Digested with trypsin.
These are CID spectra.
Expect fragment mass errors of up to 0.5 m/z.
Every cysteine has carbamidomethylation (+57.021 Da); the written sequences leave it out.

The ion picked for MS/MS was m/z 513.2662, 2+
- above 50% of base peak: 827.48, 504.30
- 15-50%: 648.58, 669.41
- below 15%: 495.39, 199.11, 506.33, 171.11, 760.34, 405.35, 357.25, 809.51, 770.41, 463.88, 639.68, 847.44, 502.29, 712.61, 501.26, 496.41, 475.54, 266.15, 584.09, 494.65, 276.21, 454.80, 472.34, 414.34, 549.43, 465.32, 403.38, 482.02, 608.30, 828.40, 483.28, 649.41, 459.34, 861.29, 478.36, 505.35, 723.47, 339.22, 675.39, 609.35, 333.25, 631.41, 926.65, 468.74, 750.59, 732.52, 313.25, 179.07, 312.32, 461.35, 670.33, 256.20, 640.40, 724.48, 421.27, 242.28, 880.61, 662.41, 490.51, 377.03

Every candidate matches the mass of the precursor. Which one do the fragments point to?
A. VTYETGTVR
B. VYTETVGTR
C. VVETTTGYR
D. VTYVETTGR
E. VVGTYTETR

Select E (VVGTYTETR). How many b and y ions does each candidate match? 3 for A, 6 for B, 7 for C, 4 for D and 13 for E.

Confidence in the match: 0.99
Peak annotations: a2+ (171.11), b2+ (199.11), y2+ (276.21), b4+ (357.25), y3+ (405.35), y7++ (414.34), y8++ (463.88), b5-H2O+ (502.29), precursor-H2O++ (504.30), y4+ (506.33), y5+ (669.41), y5+ M+1 (670.33), y6+ (770.41), y7-H2O+ (809.51), y7+ (827.48), y7+ M+1 (828.40)